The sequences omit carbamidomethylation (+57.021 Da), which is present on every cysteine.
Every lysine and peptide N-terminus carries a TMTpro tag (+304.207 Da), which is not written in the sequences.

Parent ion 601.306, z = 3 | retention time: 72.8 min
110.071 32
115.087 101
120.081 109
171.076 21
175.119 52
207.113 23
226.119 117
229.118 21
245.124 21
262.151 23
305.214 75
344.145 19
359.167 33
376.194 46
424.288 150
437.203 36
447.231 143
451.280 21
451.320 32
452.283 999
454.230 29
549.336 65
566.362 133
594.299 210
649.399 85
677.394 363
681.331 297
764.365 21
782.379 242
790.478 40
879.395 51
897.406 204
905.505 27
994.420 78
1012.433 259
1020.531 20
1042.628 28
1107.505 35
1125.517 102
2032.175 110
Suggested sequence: FPQLDDTSFANSR (99%)
PTMs: only the fixed ones
Bond coverage: 12 of 12
Species: Rattus norvegicus
Fragment assignments:
110.071 32 ?
115.087 101 ?
120.081 109 imm F
171.076 21 ?
175.119 52 y1
207.113 23 ?
226.119 117 int. PQ
229.118 21 int. LD
245.124 21 y2-NH3
262.151 23 y2
305.214 75 cleaved tag
344.145 19 int. LDD
359.167 33 y3-NH3
376.194 46 y3
424.288 150 a1
437.203 36 ?
447.231 143 y4
451.280 21 ?
451.320 32 ?
452.283 999 b1
454.230 29 int. PQLD
549.336 65 b2
566.362 133 ?
594.299 210 y5
649.399 85 a3
677.394 363 b3
681.331 297 y6
764.365 21 y7-H2O
782.379 242 y7
790.478 40 b4
879.395 51 y8-H2O
897.406 204 y8
905.505 27 b5
994.420 78 y9-H2O
1012.433 259 y9
1020.531 20 b6
1042.628 28 ?
1107.505 35 y10-H2O
1125.517 102 y10
2032.175 110 ?

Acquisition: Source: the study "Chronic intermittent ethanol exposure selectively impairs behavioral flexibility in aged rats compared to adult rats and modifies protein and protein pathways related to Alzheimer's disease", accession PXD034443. The specimen is from Rattus norvegicus. Experimental condition: material: hippocampus; time: aged (70 weeks old at start); tmt mix: ethanol gavage and water gavage rats; fraction: 2. Peptides were generated by digestion with trypsin. Instrument | Q Exactive HF.